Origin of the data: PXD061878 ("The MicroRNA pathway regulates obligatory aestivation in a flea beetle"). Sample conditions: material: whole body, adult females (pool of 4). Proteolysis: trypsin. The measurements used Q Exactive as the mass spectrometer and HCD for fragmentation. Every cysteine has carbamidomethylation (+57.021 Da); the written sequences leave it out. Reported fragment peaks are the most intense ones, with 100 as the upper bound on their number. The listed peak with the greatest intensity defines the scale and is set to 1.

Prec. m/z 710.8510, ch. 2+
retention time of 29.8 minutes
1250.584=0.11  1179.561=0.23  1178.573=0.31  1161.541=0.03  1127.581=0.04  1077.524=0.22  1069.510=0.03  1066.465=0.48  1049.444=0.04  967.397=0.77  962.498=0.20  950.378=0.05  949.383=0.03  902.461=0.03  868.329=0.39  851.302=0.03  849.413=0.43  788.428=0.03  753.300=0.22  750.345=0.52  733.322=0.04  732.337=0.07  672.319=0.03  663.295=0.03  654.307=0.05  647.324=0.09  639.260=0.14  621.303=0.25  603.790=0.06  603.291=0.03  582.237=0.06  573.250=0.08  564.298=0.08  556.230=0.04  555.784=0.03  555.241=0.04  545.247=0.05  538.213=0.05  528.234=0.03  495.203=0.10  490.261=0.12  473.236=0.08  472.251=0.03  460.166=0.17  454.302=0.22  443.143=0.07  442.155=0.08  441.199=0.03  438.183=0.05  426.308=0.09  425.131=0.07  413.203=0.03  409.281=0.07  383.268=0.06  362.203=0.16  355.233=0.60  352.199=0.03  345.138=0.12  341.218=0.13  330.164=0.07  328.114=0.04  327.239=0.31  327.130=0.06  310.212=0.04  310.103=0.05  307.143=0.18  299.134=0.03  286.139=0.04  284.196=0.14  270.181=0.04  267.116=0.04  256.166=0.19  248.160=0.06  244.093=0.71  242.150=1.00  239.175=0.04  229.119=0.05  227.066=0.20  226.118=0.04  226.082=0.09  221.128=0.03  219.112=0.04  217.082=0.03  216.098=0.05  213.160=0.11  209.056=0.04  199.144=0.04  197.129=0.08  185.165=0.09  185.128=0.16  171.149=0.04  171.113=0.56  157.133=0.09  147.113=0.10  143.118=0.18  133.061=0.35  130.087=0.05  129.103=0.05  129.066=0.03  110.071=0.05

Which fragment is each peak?
147.11 [y1], 307.14 [y2], 438.18 [y3], 495.20 [y4], 582.24 [y5], 639.26 [y6], 753.30 [y7], 868.33 [y8], 967.40 [y9], 1066.47 [y10], 1250.58 [y12], 171.11 [b2], 242.15 [b3], 355.23 [b4], 454.30 [b5], 129.10 [y1-H2O], 130.09 [y1-NH3], 851.30 [y8-NH3], 949.38 [y9-H2O], 950.38 [y9-NH3], 1049.44 [y10-NH3], 1161.54 [y11-H2O], 143.12 [a2], 327.24 [a4], 426.31 [a5], 157.13 [AL-CO internal], 171.15 [VV-CO internal], 185.13 [AL internal], 185.17 [LV-CO internal], 199.14 [VV internal], 213.16 [LV internal], 256.17 [AAL internal], 284.20 [ALV internal]

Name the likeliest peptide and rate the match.
VAALVVDNGSGMCK
ID confidence: 99%

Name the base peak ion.
At m/z 242.150 the ion is b3, which denotes the first 3 residues (VAA), charge 1+.